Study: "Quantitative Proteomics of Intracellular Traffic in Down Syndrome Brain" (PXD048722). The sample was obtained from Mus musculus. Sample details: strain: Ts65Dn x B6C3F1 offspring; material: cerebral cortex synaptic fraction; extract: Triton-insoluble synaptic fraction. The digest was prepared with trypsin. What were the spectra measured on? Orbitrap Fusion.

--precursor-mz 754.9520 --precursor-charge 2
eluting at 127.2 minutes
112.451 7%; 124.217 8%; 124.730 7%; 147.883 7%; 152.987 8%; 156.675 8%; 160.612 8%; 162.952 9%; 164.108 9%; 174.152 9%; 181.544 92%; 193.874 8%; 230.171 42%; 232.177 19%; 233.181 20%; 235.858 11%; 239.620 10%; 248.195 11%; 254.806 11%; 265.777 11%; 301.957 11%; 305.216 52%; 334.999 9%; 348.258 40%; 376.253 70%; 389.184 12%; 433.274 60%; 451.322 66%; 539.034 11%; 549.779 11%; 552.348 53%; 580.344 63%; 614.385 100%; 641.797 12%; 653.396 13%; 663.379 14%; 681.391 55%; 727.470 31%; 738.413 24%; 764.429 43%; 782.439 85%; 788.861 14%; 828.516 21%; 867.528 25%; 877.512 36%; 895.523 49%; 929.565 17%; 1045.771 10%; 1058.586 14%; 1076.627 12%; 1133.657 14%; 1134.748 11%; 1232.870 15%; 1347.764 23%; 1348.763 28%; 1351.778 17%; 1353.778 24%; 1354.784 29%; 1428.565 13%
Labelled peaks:
* 451.322 = y(1) +K[+304.2071]
* 614.385 = y(2) +Y
* 727.470 = y(3) +I
* 828.516 = y(4) +T
* 929.565 = y(5) +T
* 1076.627 = y(6) +F
* 1133.657 = y(7) +G
* 376.253 = b(1) +[+304.2071]-A
* 433.274 = b(2) +G
* 580.344 = b(3) +F
* 681.391 = b(4) +T
* 782.439 = b(5) +T
* 895.523 = b(6) +I
* 1058.586 = b(7) +Y
* 663.379 = b(4)-H2O
* 764.429 = b(5)-H2O
* 877.512 = b(6)-H2O
* 348.258 = a(1)
* 552.348 = a(3)
* 653.396 = a(4)
* 867.528 = a(6)
* 305.216 = intact tag
Match: [+304.2071]-AGFTTIYK[+304.2071], probability 0.99
PTMs: a TMTpro tag on the N-terminus and a TMTpro tag on K8
Precursor error: -0.1 ppm
Intensity explained: 61%
Bond coverage: 7 of 7
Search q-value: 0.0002
Taxon: Mus musculus
Order not fixed by the main ion series: none